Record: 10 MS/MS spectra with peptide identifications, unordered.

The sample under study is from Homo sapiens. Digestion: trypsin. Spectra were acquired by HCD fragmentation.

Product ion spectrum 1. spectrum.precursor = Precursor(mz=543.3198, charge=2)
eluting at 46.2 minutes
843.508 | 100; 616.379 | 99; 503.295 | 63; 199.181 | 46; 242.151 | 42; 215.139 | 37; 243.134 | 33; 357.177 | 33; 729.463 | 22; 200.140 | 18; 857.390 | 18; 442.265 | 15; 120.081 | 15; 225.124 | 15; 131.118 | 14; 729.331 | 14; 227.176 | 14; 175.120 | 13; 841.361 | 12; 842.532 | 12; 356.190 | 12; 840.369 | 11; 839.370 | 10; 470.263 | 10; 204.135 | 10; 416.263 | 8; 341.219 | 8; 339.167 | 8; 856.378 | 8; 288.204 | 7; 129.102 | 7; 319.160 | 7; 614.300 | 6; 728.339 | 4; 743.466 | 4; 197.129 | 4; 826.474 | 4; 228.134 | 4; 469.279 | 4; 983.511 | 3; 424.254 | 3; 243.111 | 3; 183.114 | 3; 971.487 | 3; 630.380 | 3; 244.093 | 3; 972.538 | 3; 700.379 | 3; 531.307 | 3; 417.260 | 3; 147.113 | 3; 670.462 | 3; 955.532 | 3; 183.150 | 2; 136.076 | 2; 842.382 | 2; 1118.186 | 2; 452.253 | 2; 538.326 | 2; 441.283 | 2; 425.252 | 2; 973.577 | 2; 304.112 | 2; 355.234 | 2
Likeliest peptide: LQ(+0.98)NILSQLR
Confidence in the match: 85%
Other possibilities: LQN(+0.98)ILSQLR (10%)
Localization is not certain.
Formula: C47H84N14O15 | Bond coverage: 7 of 8 | Protein: Chromodomain-helicase-DNA-binding protein 1-like (CHD1L, Q86WJ1)
Assignments, assuming the first:
* 175.120 = y1
* 199.181 = internal-IL-CO
* 200.140 = internal-NI-CO
* 215.139 = a2
* 225.124 = b2-H2O
* 227.176 = internal-IL
* 228.134 = internal-NI
* 242.151 = internal-QL
* 243.134 = b2
* 244.093 = internal-Q(+0.98)N
* 288.204 = y2
* 339.167 = b3-H2O
* 341.219 = internal-NIL
* 357.177 = b3
* 416.263 = y3
* 442.265 = a4
* 452.253 = b4-H2O
* 470.263 = b4
* 503.295 = y4
* 616.379 = y5
* 729.463 = y6
* 826.474 = y7-NH3
* 843.508 = y7
* 955.532 = y8-NH3

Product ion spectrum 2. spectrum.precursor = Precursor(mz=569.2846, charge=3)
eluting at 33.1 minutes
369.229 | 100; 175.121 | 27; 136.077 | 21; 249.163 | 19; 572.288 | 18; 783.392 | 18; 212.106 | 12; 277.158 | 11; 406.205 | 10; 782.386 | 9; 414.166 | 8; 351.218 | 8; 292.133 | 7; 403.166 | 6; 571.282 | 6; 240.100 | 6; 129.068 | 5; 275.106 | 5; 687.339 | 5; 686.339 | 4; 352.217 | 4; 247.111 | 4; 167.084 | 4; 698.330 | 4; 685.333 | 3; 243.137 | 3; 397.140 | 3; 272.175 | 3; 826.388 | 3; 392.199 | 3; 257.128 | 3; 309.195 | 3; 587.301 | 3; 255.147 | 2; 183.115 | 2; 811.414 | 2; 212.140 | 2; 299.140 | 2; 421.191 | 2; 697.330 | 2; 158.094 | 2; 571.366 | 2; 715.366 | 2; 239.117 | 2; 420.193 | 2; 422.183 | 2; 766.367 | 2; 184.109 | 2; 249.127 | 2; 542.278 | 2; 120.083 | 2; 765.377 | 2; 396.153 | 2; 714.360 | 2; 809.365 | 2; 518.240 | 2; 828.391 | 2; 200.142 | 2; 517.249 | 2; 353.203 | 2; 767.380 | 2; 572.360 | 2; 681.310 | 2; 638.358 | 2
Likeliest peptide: YLEYQQVPNSDPPR
Confidence in the match: 90%
Other possibilities: none
Formula: C76H112N20O25 | Bond coverage: 9 of 13
Assignments:
* 136.077 = Y immonium
* 158.094 = y1-NH3
* 175.121 = y1
* 184.109 = internal-PN-CO
* 212.106 = internal-PN
* 243.137 = internal-LE
* 249.163 = a2
* 255.147 = y2-NH3
* 257.128 = internal-QQ
* 272.175 = y2
* 277.158 = b2
* 292.133 = internal-YQ
* 299.140 = internal-PNS
* 351.218 = y3-H2O
* 369.229 = y3
* 406.205 = b3
* 414.166 = internal-PNSD
* 420.193 = internal-YQQ
* 571.282 = y5
* 685.333 = y6
* 697.330 = b5
* 782.386 = y7

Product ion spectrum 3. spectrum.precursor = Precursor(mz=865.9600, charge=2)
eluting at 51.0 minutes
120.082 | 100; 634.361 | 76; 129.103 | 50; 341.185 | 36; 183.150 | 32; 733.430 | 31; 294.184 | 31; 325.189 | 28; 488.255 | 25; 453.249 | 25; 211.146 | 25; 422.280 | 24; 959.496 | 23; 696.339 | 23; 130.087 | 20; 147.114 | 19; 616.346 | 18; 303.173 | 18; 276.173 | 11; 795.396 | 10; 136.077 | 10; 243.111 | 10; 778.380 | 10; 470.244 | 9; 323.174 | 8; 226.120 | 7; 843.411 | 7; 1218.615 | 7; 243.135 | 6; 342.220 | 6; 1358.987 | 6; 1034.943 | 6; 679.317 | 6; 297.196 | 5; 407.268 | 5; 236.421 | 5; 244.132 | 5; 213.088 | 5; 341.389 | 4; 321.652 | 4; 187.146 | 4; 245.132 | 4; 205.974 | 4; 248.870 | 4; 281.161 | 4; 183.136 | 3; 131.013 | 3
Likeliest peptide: (+42.01)-LFPLNQQDVPDKFK
Confidence in the match: 99%
Other possibilities: none
Formula: C81H123N19O23 | Bond coverage: 7 of 13 | Protein: Translation initiation factor eIF2B subunit alpha (EIF2B1, Q14232)
Assignments:
* 120.082 = F immonium
* 129.103 = y1-H2O
* 130.087 = y1-NH3
* 147.114 = y1
* 183.150 = internal-PL-CO
* 211.146 = internal-PL
* 213.088 = internal-PD
* 243.111 = internal-NQ
* 244.132 = internal-DK
* 245.132 = internal-FP
* 276.173 = y2-H2O
* 294.184 = y2
* 303.173 = b2
* 325.189 = internal-PLN
* 341.185 = internal-PDK
* 422.280 = y3
* 453.249 = internal-PLNQ
* 488.255 = internal-PDKF
* 616.346 = y5-H2O
* 634.361 = y5
* 696.339 = internal-PLNQQD
* 733.430 = y6
* 959.496 = y8-NH3
* 1218.615 = y10

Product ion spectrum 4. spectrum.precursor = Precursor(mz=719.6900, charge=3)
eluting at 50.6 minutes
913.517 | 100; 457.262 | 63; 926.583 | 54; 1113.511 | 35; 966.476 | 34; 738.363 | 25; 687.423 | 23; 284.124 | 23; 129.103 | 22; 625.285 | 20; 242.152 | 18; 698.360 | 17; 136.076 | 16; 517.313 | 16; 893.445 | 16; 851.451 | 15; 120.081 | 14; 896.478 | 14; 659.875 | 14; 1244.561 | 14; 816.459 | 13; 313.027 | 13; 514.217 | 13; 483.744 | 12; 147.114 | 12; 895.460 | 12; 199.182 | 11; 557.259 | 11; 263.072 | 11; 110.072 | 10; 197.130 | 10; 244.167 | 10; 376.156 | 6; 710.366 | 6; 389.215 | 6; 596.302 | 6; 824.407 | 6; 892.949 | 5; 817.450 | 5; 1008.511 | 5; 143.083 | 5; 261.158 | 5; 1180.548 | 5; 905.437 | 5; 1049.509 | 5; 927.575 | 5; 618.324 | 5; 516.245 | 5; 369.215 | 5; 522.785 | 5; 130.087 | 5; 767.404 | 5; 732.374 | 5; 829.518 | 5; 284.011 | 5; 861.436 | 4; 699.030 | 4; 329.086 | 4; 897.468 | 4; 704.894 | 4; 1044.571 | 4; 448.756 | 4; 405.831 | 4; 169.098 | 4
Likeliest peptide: AAVMHDILDM(+15.99)MPEGIKQNK
Confidence in the match: 90%
Other possibilities: none
Formula: C91H153N25O29S3 | Bond coverage: 16 of 18 | Protein: Pre-mRNA-processing-splicing factor 8 (PRPF8, Q6P2Q9)
Assignments:
* 110.072 = H immonium
* 129.103 = y1-H2O
* 130.087 = y1-NH3
* 143.083 = b2
* 147.114 = y1
* 242.152 = b3
* 261.158 = y2
* 263.072 = internal-DM(+15.99)
* 284.124 = internal-PEG
* 376.156 = internal-LDM(+15.99)
* 389.215 = y3
* 448.756 = y8-NH3²⁺
* 457.262 = y8²⁺
* 483.744 = b9²⁺
* 517.313 = y4
* 522.785 = y9²⁺
* 557.259 = b10²⁺
* 596.302 = y10²⁺
* 625.285 = b6
* 687.423 = y6
* 698.360 = precursor-CH4SO³⁺
* 710.366 = y12²⁺
* 738.363 = b7
* 816.459 = y7
* 824.407 = y14²⁺
* 851.451 = b8
* 892.949 = y15²⁺
* 896.478 = y8-NH3
* 913.517 = y8
* 966.476 = b9
* 1044.571 = y9
* 1113.511 = b10
* 1244.561 = b11

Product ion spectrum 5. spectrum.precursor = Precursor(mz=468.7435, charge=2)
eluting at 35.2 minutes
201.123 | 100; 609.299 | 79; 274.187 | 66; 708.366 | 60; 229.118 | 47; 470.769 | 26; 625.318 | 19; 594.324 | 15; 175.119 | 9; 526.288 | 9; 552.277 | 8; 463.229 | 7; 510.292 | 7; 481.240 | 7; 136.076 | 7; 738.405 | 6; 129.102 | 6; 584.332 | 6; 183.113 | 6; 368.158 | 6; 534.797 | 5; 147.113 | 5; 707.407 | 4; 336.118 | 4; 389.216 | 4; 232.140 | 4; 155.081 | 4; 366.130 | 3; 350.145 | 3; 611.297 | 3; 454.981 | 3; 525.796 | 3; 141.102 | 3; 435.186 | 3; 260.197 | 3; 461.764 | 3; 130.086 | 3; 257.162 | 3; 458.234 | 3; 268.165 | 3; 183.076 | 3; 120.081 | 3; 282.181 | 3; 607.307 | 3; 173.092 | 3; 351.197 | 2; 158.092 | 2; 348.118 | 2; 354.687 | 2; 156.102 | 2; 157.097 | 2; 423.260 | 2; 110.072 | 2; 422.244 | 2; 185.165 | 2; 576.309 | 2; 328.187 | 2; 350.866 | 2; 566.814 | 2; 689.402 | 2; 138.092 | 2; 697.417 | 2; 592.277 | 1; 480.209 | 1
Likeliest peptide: DLVGYDVR
Confidence in the match: 99%
Other possibilities: none
Formula: C41H65N11O14 | Bond coverage: 6 of 7 | Protein: Armadillo-like helical domain containing protein 1 (ARMH1, Q6PIY5)
Assignments:
* 129.102 = internal-VG-CO
* 136.076 = Y immonium
* 157.097 = internal-VG
* 158.092 = y1-NH3
* 175.119 = y1
* 201.123 = a2
* 229.118 = b2
* 257.162 = y2-NH3
* 274.187 = y2
* 328.187 = b3
* 336.118 = internal-GYD
* 354.687 = y6²⁺
* 389.216 = y3
* 435.186 = internal-VGYD
* 552.277 = y4
* 592.277 = y5-NH3
* 609.299 = y5
* 708.366 = y6

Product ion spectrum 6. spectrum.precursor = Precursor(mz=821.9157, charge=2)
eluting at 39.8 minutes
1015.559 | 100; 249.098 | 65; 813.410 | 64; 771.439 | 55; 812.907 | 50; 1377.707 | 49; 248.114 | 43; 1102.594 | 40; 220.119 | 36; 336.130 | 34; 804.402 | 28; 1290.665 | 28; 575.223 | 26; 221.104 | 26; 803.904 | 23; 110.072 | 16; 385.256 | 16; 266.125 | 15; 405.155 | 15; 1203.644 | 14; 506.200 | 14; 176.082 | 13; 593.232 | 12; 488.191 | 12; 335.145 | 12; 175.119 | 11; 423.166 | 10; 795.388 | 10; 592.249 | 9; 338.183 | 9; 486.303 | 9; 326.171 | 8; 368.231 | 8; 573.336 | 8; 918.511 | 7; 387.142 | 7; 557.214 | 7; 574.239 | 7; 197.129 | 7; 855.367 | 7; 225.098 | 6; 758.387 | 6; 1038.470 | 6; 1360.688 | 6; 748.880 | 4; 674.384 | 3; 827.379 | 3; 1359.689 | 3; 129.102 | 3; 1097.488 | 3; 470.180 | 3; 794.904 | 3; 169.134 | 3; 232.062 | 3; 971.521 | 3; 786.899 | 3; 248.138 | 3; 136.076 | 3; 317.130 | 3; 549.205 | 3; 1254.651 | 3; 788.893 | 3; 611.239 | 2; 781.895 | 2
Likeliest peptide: QHSSTSPFPTSTPLR
Confidence in the match: 99%
Other possibilities: none
Formula: C71H111N21O24 | Bond coverage: 12 of 14 | Protein: Chromatin assembly factor 1 subunit A (CHAF1A, Q13111)
Assignments:
* 110.072 = H immonium
* 175.119 = y1
* 225.098 = internal-HS
* 248.114 = b2-H2O
* 249.098 = b2-NH3
* 266.125 = b2
* 335.145 = b3-H2O
* 336.130 = b3-NH3
* 368.231 = y3-NH3
* 385.256 = y3
* 423.166 = b4-NH3
* 486.303 = y4
* 573.336 = y5
* 611.239 = b6-NH3
* 674.384 = y6
* 748.880 = y14-H2O²⁺
* 771.439 = y7
* 812.907 = precursor-H2O²⁺
* 813.410 = precursor-NH3²⁺
* 855.367 = b8-NH3
* 918.511 = y8
* 1015.559 = y9
* 1102.594 = y10
* 1203.644 = y11
* 1290.665 = y12
* 1359.689 = y13-H2O
* 1360.688 = y13-NH3
* 1377.707 = y13

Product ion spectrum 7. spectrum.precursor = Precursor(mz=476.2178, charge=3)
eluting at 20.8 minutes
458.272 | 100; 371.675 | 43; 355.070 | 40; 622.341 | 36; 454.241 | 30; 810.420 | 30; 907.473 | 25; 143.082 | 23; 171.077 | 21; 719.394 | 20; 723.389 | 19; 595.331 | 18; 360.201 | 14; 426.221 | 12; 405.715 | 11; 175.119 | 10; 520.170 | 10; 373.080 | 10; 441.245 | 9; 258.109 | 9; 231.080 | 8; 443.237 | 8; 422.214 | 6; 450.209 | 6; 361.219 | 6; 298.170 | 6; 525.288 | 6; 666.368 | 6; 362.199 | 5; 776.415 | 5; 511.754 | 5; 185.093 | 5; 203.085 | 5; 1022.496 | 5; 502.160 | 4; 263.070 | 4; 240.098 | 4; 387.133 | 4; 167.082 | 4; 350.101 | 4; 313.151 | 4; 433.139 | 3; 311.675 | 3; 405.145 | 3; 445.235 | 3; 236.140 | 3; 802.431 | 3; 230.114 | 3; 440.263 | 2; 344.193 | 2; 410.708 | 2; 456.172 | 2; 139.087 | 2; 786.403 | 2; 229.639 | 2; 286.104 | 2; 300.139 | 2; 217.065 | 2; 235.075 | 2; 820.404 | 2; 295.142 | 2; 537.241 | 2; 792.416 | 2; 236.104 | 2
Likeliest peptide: (+42.01)-SGSMDPSGAHPSVR
Confidence in the match: 99%
Other possibilities: none
Formula: C57H91N19O22S | Bond coverage: 9 of 13 | Protein: KH domain-containing, RNA-binding, signal transduction-associated protein 1 (KHDRBS1, Q07666)
Assignments:
* 167.082 = internal-PS-H2O
* 175.119 = y1
* 185.093 = internal-PS
* 229.639 = y4²⁺
* 298.170 = y5²⁺
* 313.151 = internal-PSGA
* 344.193 = y3-NH3
* 361.219 = y3
* 362.199 = y7²⁺
* 387.133 = b4-H2O
* 405.145 = b4
* 405.715 = y8²⁺
* 440.263 = y4-H2O
* 441.245 = y4-NH3
* 445.235 = y9-H2O²⁺
* 450.209 = internal-PSGAH
* 454.241 = y9²⁺
* 458.272 = y4
* 502.160 = b5-H2O
* 511.754 = y10²⁺
* 520.170 = b5
* 595.331 = y5
* 666.368 = y6
* 723.389 = y7
* 792.416 = y8-H2O
* 810.420 = y8
* 907.473 = y9
* 1022.496 = y10

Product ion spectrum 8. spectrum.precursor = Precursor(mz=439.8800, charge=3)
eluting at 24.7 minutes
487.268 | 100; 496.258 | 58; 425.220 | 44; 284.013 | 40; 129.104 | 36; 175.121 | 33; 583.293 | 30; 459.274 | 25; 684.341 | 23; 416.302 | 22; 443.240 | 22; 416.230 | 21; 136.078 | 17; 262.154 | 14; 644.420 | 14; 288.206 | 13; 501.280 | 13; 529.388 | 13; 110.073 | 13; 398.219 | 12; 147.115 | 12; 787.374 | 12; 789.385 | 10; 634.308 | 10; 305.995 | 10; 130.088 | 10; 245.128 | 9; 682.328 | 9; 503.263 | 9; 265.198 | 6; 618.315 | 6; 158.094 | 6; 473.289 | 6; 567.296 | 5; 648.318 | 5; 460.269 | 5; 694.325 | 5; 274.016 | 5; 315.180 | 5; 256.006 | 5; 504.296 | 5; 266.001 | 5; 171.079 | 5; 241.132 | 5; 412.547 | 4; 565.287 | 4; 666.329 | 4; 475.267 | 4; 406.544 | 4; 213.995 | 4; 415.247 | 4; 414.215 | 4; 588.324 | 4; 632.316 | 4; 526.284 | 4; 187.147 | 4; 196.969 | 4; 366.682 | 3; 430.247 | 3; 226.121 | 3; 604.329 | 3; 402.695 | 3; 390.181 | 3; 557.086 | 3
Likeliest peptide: RGTTAM(+15.99)TSAYSR
Confidence in the match: 99%
Other possibilities: none
Formula: C52H88N18O20S | Bond coverage: 9 of 11 | Protein: Melanoma-associated antigen B4 (MAGEB4, O15481)
Assignments:
* 136.078 = Y immonium
* 158.094 = b3²⁺
* 175.121 = y1
* 245.128 = y2-NH3
* 262.154 = y2
* 315.180 = b3
* 398.219 = b4-H2O
* 402.695 = b8-H2O²⁺
* 416.230 = b4
* 425.220 = y3
* 459.274 = a5
* 487.268 = b5
* 496.258 = y4
* 583.293 = y5
* 634.308 = b6
* 666.329 = y6-H2O
* 684.341 = y6

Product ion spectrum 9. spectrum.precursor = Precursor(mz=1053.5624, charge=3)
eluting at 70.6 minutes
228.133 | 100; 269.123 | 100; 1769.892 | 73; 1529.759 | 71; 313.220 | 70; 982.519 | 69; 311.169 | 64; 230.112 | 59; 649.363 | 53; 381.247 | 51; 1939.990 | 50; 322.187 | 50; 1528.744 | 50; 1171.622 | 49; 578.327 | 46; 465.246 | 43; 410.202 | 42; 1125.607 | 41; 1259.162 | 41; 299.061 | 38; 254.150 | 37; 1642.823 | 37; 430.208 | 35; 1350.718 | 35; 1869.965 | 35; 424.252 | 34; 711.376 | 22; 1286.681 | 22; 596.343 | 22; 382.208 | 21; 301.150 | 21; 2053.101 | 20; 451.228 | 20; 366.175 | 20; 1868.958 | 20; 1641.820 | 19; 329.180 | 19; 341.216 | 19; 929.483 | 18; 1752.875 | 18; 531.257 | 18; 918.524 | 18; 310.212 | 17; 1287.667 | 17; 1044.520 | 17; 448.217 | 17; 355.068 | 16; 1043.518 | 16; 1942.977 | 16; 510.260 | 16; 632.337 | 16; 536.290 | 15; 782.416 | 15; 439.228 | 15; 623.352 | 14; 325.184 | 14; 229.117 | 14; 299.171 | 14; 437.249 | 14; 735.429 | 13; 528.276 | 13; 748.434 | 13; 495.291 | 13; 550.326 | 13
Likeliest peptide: LGGLTQAPGNPVLAVQINQDKNFAFLEFR picked at isotope +1
Confidence in the match: 90%
Other possibilities: none
Formula: C144H225N39O41 | Bond coverage: 15 of 28 | Protein: Splicing factor U2AF 65 kDa subunit (U2AF2, P26368)
Assignments:
* 228.133 = b3
* 269.123 = internal-PGN
* 299.171 = internal-AVQ
* 301.150 = internal-TQA
* 310.212 = internal-PVL
* 311.169 = internal-NPV
* 313.220 = a4
* 322.187 = y2
* 329.180 = internal-GGLT
* 341.216 = b4
* 366.175 = internal-PGNP
* 381.247 = internal-PVLA
* 424.252 = b5-H2O
* 451.228 = y3
* 465.246 = y7²⁺
* 578.327 = internal-PGNPVL
* 623.352 = b7-H2O
* 711.376 = y5
* 782.416 = y6
* 929.483 = y7
* 1043.518 = y8
* 1044.520 = y8 isotope
* 1171.622 = y9
* 1259.162 = y22²⁺
* 1528.744 = y12
* 1529.759 = y12 isotope
* 1641.820 = y13
* 1642.823 = y13 isotope
* 1752.875 = y14-NH3
* 1769.892 = y14
* 1868.958 = y15
* 1869.965 = y15 isotope
* 1939.990 = y16

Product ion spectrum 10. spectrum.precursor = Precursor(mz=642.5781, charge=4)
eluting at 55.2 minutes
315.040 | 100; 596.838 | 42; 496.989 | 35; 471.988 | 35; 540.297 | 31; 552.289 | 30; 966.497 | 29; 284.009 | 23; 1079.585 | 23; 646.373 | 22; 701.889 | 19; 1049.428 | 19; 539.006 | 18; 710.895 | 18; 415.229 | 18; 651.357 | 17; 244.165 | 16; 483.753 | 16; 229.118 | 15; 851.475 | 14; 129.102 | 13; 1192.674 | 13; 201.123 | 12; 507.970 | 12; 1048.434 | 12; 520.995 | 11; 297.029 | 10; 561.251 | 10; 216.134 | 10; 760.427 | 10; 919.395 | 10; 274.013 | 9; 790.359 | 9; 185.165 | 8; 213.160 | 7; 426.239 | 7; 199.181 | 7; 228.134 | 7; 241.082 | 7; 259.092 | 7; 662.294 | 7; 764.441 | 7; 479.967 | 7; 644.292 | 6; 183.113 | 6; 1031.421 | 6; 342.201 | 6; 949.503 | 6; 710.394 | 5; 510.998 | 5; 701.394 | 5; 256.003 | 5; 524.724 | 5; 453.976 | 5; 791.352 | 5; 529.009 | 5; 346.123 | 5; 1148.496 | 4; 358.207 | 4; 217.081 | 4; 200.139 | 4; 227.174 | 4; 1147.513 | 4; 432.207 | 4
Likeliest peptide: SKSEETQEEVQ(+0.98)VLLDSLVHGNPK
Confidence in the match: 95%
Other possibilities: none
Formula: C109H179N29O42 | Bond coverage: 19 of 22 | Protein: Armadillo-like helical domain containing protein 1 (ARMH1, Q6PIY5)
Assignments:
* 129.102 = y1-H2O
* 183.113 = internal-SL-H2O
* 185.165 = internal-VL-CO
* 199.181 = internal-LL-CO
* 201.123 = internal-SL
* 213.160 = internal-VL
* 216.134 = b2
* 217.081 = internal-SE
* 227.174 = internal-LL
* 229.118 = internal-EV
* 241.082 = internal-EE-H2O
* 244.165 = y2
* 259.092 = internal-EE
* 342.201 = internal-Q(+0.98)VL
* 346.123 = internal-SEE
* 358.207 = y3
* 415.229 = y4
* 426.239 = y8²⁺
* 432.207 = b4
* 483.753 = y9²⁺
* 524.724 = b9²⁺
* 540.297 = y10²⁺
* 552.289 = y5
* 561.251 = b5
* 596.838 = y11²⁺
* 644.292 = b6-H2O
* 646.373 = y12²⁺
* 651.357 = y6
* 662.294 = b6
* 701.889 = y13-H2O²⁺
* 710.895 = y13²⁺
* 760.427 = y14²⁺
* 764.441 = y7
* 790.359 = b7
* 851.475 = y8
* 919.395 = b8
* 966.497 = y9
* 1031.421 = b9-NH3
* 1048.434 = b9
* 1079.585 = y10
* 1147.513 = b10
* 1192.674 = y11